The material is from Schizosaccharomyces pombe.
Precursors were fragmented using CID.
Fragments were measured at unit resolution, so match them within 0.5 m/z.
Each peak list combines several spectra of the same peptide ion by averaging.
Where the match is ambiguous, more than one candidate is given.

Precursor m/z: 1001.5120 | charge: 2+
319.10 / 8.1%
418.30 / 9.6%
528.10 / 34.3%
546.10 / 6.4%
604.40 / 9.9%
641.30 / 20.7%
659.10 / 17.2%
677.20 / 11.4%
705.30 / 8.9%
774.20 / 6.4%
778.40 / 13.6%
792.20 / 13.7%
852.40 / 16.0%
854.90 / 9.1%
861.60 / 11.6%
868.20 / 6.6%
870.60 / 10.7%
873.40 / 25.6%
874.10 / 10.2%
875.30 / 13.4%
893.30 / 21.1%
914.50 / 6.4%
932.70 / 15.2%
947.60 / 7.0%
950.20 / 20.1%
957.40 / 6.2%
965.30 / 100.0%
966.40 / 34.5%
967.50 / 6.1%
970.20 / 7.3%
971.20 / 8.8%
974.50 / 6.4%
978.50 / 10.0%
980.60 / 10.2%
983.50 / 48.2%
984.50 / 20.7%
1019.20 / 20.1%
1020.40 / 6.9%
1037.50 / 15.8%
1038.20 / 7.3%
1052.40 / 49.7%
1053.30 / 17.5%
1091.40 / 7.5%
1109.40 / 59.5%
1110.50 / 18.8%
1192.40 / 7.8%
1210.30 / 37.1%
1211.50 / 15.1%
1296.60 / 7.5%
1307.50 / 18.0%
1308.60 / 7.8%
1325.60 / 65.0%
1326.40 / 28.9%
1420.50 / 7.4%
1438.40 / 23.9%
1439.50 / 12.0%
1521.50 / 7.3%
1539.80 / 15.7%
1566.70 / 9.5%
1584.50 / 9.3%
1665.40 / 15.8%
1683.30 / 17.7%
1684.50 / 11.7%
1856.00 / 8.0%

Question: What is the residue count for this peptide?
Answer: A total of 18 residues.

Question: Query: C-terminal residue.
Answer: Lysine (K)

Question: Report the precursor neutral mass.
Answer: 2001.009 Da = 2 × (m/z − 1.00728).

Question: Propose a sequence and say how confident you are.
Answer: VYSLTLDTGSPYTWVTAK, 99%

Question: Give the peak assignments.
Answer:
- 319.10: y3
- 418.30: y4
- 546.10: b5-H2O
- 604.40: y5
- 659.10: b6-H2O
- 677.20: b6
- 705.30: y6
- 774.20: b7-H2O
- 792.20: b7
- 868.20: y7
- 870.60: y16++
- 875.30: b8-H2O
- 893.30: b8
- 950.20: b9
- 965.30: y8
- 966.40: y8 isotope
- 1037.50: b10
- 1052.40: y9
- 1053.30: y9 isotope
- 1091.40: y10-H2O
- 1109.40: y10
- 1110.50: y10 isotope
- 1192.40: y11-H2O
- 1210.30: y11
- 1211.50: y11 isotope
- 1307.50: y12-H2O
- 1325.60: y12
- 1326.40: y12 isotope
- 1420.50: y13-H2O
- 1438.40: y13
- 1439.50: y13 isotope
- 1521.50: y14-H2O
- 1539.80: y14
- 1566.70: b14-H2O
- 1584.50: b14
- 1856.00: b17

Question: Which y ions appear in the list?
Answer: y3, y4, y5, y6, y7, y8, y9, y10, y11, y12, y13, y14 and y16.

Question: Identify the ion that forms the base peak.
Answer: m/z 965.30: y8, the last 8 residues (PYTWVTAK), charge 1+.